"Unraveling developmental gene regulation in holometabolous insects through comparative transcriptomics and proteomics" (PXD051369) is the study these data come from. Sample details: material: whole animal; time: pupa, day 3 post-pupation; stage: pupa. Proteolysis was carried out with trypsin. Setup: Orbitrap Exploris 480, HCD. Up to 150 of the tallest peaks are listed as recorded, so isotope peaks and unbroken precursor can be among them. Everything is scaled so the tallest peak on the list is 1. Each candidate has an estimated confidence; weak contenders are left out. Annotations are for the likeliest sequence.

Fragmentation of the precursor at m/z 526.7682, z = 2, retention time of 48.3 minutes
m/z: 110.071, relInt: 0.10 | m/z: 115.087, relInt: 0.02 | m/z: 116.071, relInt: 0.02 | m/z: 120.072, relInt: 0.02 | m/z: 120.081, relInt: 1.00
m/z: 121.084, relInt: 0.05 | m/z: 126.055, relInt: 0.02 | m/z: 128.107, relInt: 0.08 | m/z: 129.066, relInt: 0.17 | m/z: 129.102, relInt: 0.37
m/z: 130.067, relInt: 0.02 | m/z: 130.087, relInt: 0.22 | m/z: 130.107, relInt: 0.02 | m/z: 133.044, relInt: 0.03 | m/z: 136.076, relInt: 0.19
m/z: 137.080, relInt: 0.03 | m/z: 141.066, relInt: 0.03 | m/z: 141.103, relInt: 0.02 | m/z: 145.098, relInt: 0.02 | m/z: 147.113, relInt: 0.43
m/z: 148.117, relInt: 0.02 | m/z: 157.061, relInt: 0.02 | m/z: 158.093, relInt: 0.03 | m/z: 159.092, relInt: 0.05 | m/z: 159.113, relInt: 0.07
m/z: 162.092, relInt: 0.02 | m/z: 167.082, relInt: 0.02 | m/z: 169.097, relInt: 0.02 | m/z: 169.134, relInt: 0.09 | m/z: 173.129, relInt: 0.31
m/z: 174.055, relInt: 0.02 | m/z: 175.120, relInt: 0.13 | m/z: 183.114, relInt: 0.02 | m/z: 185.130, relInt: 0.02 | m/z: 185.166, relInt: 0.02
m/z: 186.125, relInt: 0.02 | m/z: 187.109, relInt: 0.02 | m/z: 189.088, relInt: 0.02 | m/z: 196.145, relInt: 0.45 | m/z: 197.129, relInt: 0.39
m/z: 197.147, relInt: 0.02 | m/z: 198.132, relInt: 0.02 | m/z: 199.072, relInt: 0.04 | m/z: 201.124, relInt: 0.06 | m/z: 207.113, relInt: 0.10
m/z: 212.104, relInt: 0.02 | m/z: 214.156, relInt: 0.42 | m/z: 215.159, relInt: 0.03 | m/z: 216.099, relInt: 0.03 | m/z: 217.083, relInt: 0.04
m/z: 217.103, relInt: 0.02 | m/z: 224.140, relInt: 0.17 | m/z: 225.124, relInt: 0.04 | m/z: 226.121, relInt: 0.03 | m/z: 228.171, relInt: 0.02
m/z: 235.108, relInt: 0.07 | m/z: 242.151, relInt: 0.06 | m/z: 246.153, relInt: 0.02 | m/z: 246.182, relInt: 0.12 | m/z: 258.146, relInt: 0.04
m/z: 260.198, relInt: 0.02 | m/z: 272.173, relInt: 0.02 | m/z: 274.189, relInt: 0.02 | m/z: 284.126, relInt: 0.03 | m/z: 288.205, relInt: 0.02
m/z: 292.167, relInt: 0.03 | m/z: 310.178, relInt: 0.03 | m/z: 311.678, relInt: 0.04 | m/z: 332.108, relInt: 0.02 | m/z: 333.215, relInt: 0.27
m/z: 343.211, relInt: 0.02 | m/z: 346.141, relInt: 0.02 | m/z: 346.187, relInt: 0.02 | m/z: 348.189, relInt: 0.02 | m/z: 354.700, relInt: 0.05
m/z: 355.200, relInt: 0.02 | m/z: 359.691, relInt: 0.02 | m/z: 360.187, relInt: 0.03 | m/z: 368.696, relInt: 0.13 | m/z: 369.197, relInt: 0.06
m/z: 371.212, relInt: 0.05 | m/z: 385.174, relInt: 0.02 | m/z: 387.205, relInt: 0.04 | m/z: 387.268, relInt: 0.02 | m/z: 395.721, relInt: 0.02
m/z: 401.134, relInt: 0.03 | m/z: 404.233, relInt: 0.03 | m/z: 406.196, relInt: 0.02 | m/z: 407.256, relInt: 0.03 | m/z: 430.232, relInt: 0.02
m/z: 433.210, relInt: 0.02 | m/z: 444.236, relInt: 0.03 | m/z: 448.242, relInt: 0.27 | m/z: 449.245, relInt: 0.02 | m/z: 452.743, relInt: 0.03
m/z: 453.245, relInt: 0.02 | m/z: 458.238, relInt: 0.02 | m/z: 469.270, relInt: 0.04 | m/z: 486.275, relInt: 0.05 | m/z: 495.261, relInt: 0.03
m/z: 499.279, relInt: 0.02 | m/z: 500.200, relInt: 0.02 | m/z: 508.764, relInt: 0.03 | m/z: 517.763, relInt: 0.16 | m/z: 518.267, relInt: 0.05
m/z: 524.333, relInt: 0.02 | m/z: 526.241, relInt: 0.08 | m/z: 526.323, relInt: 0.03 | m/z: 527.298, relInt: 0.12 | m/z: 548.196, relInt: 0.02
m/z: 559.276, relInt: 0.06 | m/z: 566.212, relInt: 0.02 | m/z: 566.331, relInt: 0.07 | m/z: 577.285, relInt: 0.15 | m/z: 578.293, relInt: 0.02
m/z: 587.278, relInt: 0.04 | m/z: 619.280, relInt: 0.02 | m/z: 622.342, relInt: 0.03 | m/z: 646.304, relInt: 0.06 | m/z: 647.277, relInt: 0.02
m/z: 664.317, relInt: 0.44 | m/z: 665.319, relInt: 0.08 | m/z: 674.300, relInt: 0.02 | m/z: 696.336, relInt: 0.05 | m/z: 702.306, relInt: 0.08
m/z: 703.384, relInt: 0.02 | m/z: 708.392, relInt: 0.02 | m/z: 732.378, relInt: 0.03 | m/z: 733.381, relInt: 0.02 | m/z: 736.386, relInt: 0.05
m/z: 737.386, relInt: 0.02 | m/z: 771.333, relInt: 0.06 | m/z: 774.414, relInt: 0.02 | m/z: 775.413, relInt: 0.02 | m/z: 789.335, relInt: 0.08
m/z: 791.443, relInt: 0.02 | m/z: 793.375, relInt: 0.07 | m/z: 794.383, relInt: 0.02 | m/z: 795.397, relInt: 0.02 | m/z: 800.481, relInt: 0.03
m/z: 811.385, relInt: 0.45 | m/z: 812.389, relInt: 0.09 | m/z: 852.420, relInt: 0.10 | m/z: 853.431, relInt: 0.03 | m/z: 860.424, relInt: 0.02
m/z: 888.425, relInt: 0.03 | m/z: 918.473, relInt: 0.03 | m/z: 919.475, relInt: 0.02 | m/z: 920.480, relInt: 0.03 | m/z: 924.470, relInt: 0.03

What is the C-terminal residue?
The residue is lysine (K).

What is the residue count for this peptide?
9 residues long.

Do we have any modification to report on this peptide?
Yes, the peptide carries deamidation on N6.

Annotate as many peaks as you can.
120.08,imm F
811.39,y7+
664.32,y6+
147.11,y1+
214.16,a2+
129.10,y1-H2O+
448.24,y4+
333.22,y3+
130.09,y1-NH3+
224.14,b2-H2O+
517.76,precursor-H2O++
577.29,y5+
246.18,y2+
207.11,FS-CO internal
812.39,y7+ 13C
665.32,y6+ 13C
702.31,b6-H2O+
235.11,FS internal
793.38,y7-H2O+
159.11,SV-CO internal
559.28,y5-H2O+
242.15,b2+
646.30,y6-H2O+
518.27,precursor-H2O++ 13C
371.21,b3-H2O+
121.08,imm F 13C
587.28,b5-H2O+
217.08,SE internal
225.12,b2-NH3+
199.07,SE-H2O internal
924.47,y8+
215.16,a2+ 13C
187.11,SV internal
130.11,y1-H2O+ 13C
169.10,SV-H2O internal
406.20,y7++
189.09,SE-CO internal
430.23,y4-H2O+
228.17,y2-H2O+
794.38,y7-H2O+ 13C
458.24,b4-H2O+
578.29,y5+ 13C
449.25,y4+ 13C
332.11,SEN[+0.9840] internal
148.12,y1+ 13C

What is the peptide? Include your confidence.
QIFSEN[+0.9840]SVK [almost certain, 99%]

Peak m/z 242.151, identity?
m/z 242.151 is due to b2+, that is, the first 2 residues (QI), charge 1+.

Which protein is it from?
BmLSP-T (BmLSP-T, Q75RW3), residues 109 to 117; it is shared, with other genes numbering 1.

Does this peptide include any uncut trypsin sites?
No, none.

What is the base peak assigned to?
m/z 120.081 is imm F: the immonium ion of phenylalanine.